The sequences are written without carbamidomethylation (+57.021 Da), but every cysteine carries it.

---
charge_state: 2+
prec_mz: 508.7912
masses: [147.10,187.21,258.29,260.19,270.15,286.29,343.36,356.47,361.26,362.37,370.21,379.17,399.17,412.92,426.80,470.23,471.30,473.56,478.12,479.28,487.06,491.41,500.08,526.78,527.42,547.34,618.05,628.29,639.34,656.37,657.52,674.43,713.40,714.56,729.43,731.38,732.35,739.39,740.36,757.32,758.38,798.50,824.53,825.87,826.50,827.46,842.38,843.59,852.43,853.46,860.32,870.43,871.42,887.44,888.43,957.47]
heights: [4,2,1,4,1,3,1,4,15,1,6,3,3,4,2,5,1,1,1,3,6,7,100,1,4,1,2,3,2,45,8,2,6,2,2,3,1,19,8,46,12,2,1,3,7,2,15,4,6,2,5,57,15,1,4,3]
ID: REIAGETIK [99%]
Theoretical neutral mass: 1015.5662 Da
Error: +1.6 ppm
Intensity explained: 80%
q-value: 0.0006
From protein: Mitochondrial glycoprotein-like (Os06g0326500, A0A0P0WW77)
Residues: 129-137
Species: Oryza sativa
Observed mass: 1015.568 Da
Fragment matches: y1 (147.10) | y2 (260.19) | y3 (361.26) | y3+i (362.37) | b3 (399.17) | b4 (470.23) | b4+i (471.30) | p-H2O^2 (500.08) | b5 (527.42) | a6 (628.29) | b6 (656.37) | b6+i (657.52) | y7-H2O (713.40) | y7-H2O+i (714.56) | a7 (729.43) | y7 (731.38) | y7+i (732.35) | b7-H2O (739.39) | b7 (757.32) | b7+i (758.38) | y8-H2O or a8 (842.38) | b8-H2O (852.43) | b8 (870.43) | b8+i (871.42)

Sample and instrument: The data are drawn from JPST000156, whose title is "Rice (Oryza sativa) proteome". The sample material stems from Oryza sativa. Sample details: material: undifferentiated cultured cells; extract: tryptic digest; fraction: IEF fraction 4. Digestion protease: trypsin. Instrument: LTQ Orbitrap. Expect fragment mass errors of up to 0.5 m/z.